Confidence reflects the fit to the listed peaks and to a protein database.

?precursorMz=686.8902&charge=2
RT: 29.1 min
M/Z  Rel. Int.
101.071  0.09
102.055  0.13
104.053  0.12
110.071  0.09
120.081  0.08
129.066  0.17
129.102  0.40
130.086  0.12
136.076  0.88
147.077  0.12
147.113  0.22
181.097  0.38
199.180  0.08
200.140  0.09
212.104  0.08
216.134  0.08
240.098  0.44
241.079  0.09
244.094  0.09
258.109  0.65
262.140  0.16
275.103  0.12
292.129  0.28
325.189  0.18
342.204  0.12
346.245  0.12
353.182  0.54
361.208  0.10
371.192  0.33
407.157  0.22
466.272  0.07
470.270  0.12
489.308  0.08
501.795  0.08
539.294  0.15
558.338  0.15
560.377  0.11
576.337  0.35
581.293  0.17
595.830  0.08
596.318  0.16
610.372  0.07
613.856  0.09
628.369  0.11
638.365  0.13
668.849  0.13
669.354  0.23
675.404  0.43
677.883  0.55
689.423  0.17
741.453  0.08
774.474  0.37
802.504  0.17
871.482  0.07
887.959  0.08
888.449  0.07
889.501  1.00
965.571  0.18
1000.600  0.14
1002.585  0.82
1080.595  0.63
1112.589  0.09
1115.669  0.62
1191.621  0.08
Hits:
- EQLLDVVSKVDK (almost certain, 99%)
PTMs: none; Error: +3.6 ppm; Explained intensity: 58%; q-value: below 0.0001; Protein: UspA domain-containing protein (Celly_1213, F0RG75); Taxon: Cellulophaga lytica; Measured neutral mass: 1371.766 Da
Matched peaks: 101.071 immonium Q; 102.055 a1; 129.102 y1-H2O; 130.086 y1-NH3; 147.113 y1; 216.134 int SK; 240.098 b2-H2O; 241.079 b2-NH3; 258.109 b2; 262.140 y2; 342.204 int LLD; 353.182 b3-H2O; 361.208 y3; 371.192 b3; 466.272 b4-H2O; 489.308 y4; 501.795 y9++; 558.338 y10++; 576.337 y5; 581.293 b5-H2O; 613.856 y11-NH3++; 675.404 y6; 677.883 precursor-H2O++; 774.474 y7; 871.482 y8-H2O; 889.501 y8; 1002.585 y9; 1115.669 y10

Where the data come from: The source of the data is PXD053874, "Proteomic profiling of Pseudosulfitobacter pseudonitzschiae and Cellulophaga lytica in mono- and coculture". The study's record names Cellulophaga lytica and Pseudosulfitobacter pseudonitzschiae. Experimental condition: material: cells from agar colonies; medium: RMAR agar (1.2% agar). For digestion, trypsin was used. Tandem mass spectra were obtained on Orbitrap Exploris 480 by means of HCD fragmentation.